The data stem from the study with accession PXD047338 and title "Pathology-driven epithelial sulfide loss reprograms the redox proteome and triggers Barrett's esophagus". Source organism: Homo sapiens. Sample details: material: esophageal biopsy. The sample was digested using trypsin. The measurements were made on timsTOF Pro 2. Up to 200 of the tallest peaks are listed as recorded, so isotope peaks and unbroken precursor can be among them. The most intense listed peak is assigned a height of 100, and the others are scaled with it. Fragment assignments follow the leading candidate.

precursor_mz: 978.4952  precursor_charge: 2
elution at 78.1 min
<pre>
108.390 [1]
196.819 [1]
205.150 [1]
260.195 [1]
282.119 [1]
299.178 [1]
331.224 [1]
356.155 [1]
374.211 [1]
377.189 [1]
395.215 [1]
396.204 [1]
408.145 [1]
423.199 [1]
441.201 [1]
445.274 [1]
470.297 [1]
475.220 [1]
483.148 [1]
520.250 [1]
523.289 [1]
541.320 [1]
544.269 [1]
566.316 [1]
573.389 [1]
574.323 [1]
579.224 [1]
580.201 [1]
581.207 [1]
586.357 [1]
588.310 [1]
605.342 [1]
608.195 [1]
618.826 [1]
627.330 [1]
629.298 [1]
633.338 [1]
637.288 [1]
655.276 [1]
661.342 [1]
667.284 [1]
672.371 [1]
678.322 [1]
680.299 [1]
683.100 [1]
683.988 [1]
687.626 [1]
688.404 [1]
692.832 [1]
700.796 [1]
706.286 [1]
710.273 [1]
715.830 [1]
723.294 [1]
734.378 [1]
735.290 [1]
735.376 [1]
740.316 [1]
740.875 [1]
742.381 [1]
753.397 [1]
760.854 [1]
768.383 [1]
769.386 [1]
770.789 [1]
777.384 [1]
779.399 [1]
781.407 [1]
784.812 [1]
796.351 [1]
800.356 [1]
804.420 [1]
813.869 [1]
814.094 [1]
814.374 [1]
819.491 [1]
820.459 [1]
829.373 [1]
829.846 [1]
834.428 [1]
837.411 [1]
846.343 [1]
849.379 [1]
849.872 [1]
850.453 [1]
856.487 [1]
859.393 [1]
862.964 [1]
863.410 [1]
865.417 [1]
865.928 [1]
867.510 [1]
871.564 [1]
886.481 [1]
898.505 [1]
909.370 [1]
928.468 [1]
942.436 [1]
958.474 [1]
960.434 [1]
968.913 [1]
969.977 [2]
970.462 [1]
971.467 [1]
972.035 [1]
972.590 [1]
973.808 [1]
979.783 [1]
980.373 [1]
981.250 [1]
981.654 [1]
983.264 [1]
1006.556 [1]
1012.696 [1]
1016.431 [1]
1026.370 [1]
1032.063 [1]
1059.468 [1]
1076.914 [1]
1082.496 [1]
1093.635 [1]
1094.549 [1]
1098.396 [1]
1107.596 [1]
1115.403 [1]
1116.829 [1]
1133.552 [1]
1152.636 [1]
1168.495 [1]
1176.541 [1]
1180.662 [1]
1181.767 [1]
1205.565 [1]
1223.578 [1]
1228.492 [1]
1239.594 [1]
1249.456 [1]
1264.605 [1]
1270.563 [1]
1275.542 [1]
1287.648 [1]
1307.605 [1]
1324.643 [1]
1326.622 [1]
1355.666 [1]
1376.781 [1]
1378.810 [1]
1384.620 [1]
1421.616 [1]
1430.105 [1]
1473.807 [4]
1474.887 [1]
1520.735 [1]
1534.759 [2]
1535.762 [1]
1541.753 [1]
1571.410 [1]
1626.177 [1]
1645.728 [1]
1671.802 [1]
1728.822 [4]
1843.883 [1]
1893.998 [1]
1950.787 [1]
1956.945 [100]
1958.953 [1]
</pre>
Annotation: 260.195: y2; 445.274: y4; 574.323: y5; 850.453: y7; 1094.549: y9; 1223.578: y10; 1324.643: y11; 1534.759: y13; 1671.802: y14; 1728.822: y15; 1205.565: y10-H2O; 1307.605: y11-NH3; 960.434: b9-NH3; 969.977: p-NH3(2+); 1535.762: y13+i
Peptide: LNGHPITEDEYLENALK 0.60
Precursor neutral mass: 1954.976 Da